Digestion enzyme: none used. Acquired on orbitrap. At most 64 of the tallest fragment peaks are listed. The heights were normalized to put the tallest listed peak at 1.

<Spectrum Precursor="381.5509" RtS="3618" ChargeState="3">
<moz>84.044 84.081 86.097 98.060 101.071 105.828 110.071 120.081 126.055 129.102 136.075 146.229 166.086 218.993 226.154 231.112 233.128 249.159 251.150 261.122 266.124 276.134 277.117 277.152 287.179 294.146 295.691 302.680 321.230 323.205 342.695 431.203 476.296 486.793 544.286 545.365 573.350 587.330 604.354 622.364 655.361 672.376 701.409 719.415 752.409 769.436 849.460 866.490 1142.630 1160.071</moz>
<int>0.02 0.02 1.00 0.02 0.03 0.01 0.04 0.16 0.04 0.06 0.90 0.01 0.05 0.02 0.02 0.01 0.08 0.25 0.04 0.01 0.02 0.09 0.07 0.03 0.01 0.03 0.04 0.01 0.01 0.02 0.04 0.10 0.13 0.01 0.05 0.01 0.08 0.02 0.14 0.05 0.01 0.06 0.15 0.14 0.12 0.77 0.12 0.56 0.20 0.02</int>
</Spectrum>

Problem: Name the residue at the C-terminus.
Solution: F = phenylalanine.

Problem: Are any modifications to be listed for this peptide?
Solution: No modification to report.

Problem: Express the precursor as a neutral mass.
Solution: 1141.631 Da, the result of (m/z minus 1.00728) times 3.

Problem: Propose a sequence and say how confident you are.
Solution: {"IYPPKLHQF": "99%"}

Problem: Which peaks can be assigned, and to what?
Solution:
mz,ion
86.097,imm(L/I)
136.075,imm(Y)
769.436,y(6)
866.490,y(7)
249.159,a(2)
1142.630,precursor
120.081,imm(F)
701.409,int(PPKLHQ)
604.354,int(PKLHQ)
476.296,int(PKLH)
849.460,y(7)-NH3
752.409,y(6)-NH3
431.203,y(3)
276.134,y(2)-H2O
233.128,int(YP-CO)
573.350,int(PPKLH)
277.117,y(2)-NH3
672.376,y(5)
544.286,y(4)
166.086,y(1)
110.071,imm(H)
251.150,int(LH)
101.071,imm(Q)
294.146,y(2)
277.152,b(2)
323.205,int(PPK)
226.154,int(PK)
84.044,imm(Q-NH3)
266.124,int(HQ)
84.081,imm(K-NH3)
655.361,y(5)-NH3
261.122,int(YP)

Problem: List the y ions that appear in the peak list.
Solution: y1, y2, y3, y4, y5, y6 and y7.